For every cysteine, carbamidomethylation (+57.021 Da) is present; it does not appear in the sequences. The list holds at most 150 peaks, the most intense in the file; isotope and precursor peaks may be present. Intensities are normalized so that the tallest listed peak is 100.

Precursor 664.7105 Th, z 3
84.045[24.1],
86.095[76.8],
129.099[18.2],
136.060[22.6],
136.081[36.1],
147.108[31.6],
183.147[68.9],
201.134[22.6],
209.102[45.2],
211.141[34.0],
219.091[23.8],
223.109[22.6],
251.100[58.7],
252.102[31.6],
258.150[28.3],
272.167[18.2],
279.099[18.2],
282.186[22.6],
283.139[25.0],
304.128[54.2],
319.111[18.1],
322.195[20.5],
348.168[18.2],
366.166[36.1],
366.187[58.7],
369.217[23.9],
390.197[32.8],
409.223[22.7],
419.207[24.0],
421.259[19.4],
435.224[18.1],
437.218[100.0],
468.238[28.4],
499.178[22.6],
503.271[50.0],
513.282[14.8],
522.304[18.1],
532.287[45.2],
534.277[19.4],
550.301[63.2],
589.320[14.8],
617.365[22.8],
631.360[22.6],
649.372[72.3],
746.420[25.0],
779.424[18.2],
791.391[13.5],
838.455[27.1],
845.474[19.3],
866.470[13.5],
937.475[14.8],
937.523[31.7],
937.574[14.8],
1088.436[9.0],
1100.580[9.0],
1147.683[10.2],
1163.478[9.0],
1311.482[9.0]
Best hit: EVHAIVPVPIASYLLNEK
Probability: 90%
Chemical formula: C93H150N22O26
Calculated mass: 1991.1092 Da
Error: +0.3 ppm
Explained intensity: 40%
Bond coverage: 8 of 17
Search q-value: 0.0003
Ions assigned:
ion	m/z
E-H2O immonium	84.045
L/I immonium	86.095
y2-H2O	258.150
b3-H2O	348.168
internal PIAS	369.217
y3	390.197
a4	409.223
b4-H2O	419.207
internal VHAI	421.259
internal IASY	435.224
b4	437.218
a5	522.304
b5-H2O	532.287
b5	550.301
b6-H2O	631.360
b6	649.372
b7	746.420
y6	779.424
b8	845.474
y7	866.470

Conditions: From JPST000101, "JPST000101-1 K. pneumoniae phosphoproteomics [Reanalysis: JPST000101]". Species of origin: Klebsiella pneumoniae. Recorded for this sample: extract: phosphopeptide enrichment. Digestion enzyme: trypsin. The instrument was TripleTOF 5600.